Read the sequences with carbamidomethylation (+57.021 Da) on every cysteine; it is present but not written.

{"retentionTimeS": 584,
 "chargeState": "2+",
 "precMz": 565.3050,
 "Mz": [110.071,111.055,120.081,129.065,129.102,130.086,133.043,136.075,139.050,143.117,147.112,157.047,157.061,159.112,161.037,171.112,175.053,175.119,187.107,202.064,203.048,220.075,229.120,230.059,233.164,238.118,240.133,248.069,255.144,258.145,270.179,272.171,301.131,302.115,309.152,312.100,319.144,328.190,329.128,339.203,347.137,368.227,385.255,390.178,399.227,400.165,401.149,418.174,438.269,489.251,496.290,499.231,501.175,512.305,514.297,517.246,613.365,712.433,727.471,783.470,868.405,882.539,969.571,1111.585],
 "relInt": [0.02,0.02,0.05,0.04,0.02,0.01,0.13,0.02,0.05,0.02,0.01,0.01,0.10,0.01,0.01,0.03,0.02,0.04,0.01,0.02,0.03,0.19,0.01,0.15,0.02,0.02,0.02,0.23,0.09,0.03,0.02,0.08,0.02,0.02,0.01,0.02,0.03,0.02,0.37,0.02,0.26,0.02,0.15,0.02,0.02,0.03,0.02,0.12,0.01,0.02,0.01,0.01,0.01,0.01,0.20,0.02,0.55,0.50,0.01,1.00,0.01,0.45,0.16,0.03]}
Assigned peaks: 133.043 = a1; 143.117 = VA-CO internal; 159.112 = SV-CO internal; 171.112 = VA internal; 175.119 = y1; 187.107 = SV internal; 220.075 = a2; 229.120 = VE internal; 230.059 = b2-H2O; 240.133 = SVA-H2O internal; 248.069 = b2; 255.144 = y2-NH3; 258.145 = SVA internal; 270.179 = VAV internal; 272.171 = y2; 319.144 = a3; 329.128 = b3-H2O; 347.137 = b3; 368.227 = y3-NH3; 385.255 = y3; 390.178 = a4; 400.165 = b4-H2O; 418.174 = b4; 489.251 = a5; 496.290 = y4-H2O; 499.231 = b5-H2O; 514.297 = y4; 517.246 = b5; 613.365 = y5; 712.433 = y6; 783.470 = y7; 882.539 = y8; 969.571 = y9
Top hit: CSVAVVELPR 99%
Modified residues: only the fixed ones
Theoretical neutral mass: 1128.5961 Da
Intensity explained: 88%
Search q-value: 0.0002
Stretches of unproven order: none

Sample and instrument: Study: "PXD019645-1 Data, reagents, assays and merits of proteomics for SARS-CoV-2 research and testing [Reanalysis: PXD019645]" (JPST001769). Proteolytic enzyme: trypsin. Acquired on Orbitrap Fusion Lumos.